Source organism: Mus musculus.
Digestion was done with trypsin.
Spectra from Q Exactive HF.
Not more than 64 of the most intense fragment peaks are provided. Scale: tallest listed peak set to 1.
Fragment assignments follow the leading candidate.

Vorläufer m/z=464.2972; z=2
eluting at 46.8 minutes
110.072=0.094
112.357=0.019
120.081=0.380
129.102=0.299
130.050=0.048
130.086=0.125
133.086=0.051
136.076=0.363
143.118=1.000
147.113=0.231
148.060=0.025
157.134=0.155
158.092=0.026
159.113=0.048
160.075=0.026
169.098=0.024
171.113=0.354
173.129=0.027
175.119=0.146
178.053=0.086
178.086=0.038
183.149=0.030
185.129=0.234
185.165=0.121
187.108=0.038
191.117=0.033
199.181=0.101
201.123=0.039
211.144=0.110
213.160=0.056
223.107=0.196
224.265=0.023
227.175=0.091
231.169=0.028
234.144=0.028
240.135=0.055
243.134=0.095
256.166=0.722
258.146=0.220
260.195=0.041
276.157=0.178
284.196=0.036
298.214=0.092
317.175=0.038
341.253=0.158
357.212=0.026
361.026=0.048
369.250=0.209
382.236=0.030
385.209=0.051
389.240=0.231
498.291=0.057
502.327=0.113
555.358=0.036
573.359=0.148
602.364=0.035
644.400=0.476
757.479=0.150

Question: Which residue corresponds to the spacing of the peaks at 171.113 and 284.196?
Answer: They sit 113.083 apart, and that matches leucine or isoleucine (L/I) (residue mass 113.084).

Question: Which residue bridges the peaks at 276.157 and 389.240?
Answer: Subtraction gives 113.083, which matches the residue mass of leucine or isoleucine (L/I) (113.084).

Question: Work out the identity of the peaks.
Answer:
147.11 y1 +K
276.16 y2 +E
389.24 y3 +L
502.33 y4 +L
573.36 y5 +A
644.40 y6 +A
757.48 y7 +I
171.11 b2 +AV
284.20 b3 +I
129.10 y1-18
130.09 y1-17
258.15 y2-18
555.36 y5-18
143.12 a2
157.13 int IA-28
185.13 int IA
185.17 int VI-28
199.18 int LL-28
213.16 int VI
227.18 int LL
243.13 int LE
256.17 int IAA
298.21 int ALL
369.25 int IAAL

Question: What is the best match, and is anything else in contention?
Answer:
1. AVIAALLEK (prob. 99%)

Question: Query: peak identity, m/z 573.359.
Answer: At m/z 573.359 the ion is y5, which denotes the last 5 residues (ALLEK), charge 1+.

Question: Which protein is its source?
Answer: RNA cytosine C(5)-methyltransferase NSUN2 (Nsun2, Q1HFZ0), residues 330 to 338.